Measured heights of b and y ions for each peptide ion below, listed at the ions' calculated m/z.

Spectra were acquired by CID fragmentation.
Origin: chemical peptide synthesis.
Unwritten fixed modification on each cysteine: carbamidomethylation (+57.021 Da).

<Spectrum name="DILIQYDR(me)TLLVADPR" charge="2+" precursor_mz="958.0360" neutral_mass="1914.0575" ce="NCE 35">
<mass>272.172 527.822 783.472 900.523 1054.637 1528.873 1643.900</mass>
<abundance>8 1 3 6 2 2 100</abundance>
<annotation>"y2" "y9^2" "y7" "y15^2" "y9" "b13" "b14"</annotation>
</Spectrum>

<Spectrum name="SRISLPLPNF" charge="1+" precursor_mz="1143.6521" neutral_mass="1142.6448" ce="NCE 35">
<mass>357.224 377.182 444.257 490.266 557.341 587.319 654.393 700.403 767.477 864.530 900.519 978.573 1056.620</mass>
<abundance>6 72 17 3 33 44 6 6 44 6 3 100 8</abundance>
<annotation>"b3" "y3" "b4" "y4" "b5" "y5" "b6" "y6" "b7" "b8" "y8" "b9" "y9"</annotation>
</Spectrum>

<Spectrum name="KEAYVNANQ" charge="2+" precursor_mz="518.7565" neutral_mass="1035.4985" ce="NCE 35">
<mass>147.076 258.145 261.119 329.182 332.156 388.701 445.722 446.199 492.245 545.268 591.314 705.357 708.331 776.394 779.368 890.437 908.411</mass>
<abundance>4 3 23 11 16 1 7 94 47 24 100 17 11 40 2 48 2</abundance>
<annotation>"y1" "b2" "y2" "b3" "y3" "b7^2" "b8^2" "y4" "b4" "y5" "b5" "b6" "y6" "b7" "y7" "b8" "y8"</annotation>
</Spectrum>

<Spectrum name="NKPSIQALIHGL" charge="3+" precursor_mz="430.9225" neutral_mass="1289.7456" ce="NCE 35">
<mass>132.102 189.123 243.145 270.661 276.679 312.197 326.182 334.690 370.208 376.227 439.266 476.285 483.293 524.811 540.314 551.822 552.350 580.333 588.859 623.388 668.373 739.410 751.446</mass>
<abundance>2 11 19 9 23 25 34 85 49 55 49 4 26 53 57 9 43 13 100 85 9 13 8</abundance>
<annotation>"y1" "y2" "b2" "b5^2" "y5^2" "y6^2" "y3" "b6^2" "b7^2" "y7^2" "y4" "y9^2" "b9^2" "y10^2" "b5" "b10^2" "y5" "b11^2" "y11^2" "y6" "b6" "b7" "y7"</annotation>
</Spectrum>